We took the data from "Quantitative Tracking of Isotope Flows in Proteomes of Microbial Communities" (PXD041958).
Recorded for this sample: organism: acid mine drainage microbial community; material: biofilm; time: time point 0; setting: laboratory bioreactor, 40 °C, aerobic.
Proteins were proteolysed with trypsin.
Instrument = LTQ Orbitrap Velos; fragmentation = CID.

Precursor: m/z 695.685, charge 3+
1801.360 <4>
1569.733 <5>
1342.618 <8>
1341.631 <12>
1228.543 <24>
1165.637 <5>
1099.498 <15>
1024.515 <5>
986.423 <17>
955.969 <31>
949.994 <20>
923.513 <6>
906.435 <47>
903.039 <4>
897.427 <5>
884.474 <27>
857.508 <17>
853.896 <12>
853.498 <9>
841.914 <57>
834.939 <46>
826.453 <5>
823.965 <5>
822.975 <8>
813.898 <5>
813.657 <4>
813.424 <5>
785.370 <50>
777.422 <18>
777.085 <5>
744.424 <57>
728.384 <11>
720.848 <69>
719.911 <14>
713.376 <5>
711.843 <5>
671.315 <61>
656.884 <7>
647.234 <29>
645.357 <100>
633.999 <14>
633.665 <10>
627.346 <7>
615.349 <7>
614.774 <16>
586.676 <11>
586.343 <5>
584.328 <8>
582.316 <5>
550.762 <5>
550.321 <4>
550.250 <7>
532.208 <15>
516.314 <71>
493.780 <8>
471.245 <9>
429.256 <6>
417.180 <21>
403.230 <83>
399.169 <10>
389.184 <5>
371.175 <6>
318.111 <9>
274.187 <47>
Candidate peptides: {"ADMVDDPELLELVELEVR": 0.99}
Elemental formula: C90H149N21O33S
Calculated mass: 2084.0347 Da
Intensity explained: 58%
Precursor neutral mass: 2084.033 Da
Order not fixed by the main ion series: A1-D2, P7-L9, V17-R18
Peak assignments:
1801.360 <4> [?]
1569.733 <5> [b14]
1342.618 <8> [?]
1341.631 <12> [b12]
1228.543 <24> [b11]
1165.637 <5> [?]
1099.498 <15> [b10]
1024.515 <5> [?]
986.423 <17> [?]
955.969 <31> [?]
949.994 <20> [y16++]
923.513 <6> [?]
906.435 <47> [?]
903.039 <4> [?]
897.427 <5> [?]
884.474 <27> [y15++]
857.508 <17> [y7]
853.896 <12> [?]
853.498 <9> [?]
841.914 <57> [?]
834.939 <46> [y14++]
826.453 <5> [?]
823.965 <5> [?]
822.975 <8> [?]
813.898 <5> [?]
813.657 <4> [?]
813.424 <5> [?]
785.370 <50> [?]
777.422 <18> [y13++]
777.085 <5> [?]
744.424 <57> [y6]
728.384 <11> [?]
720.848 <69> [?]
719.911 <14> [y12++]
713.376 <5> [?]
711.843 <5> [?]
671.315 <61> [?]
656.884 <7> [?]
647.234 <29> [b6]
645.357 <100> [y5]
633.999 <14> [y16+++ iso1]
633.665 <10> [y16+++]
627.346 <7> [y5-H2O]
615.349 <7> [?]
614.774 <16> [?]
586.676 <11> [?]
586.343 <5> [?]
584.328 <8> [?]
582.316 <5> [int(PELLE)]
550.762 <5> [?]
550.321 <4> [y9++]
550.250 <7> [?]
532.208 <15> [b5]
516.314 <71> [y4]
493.780 <8> [y8++]
471.245 <9> [int(ELVE)]
429.256 <6> [y7++]
417.180 <21> [b4]
403.230 <83> [y3]
399.169 <10> [b4-H2O]
389.184 <5> [a4]
371.175 <6> [?]
318.111 <9> [b3]
274.187 <47> [y2]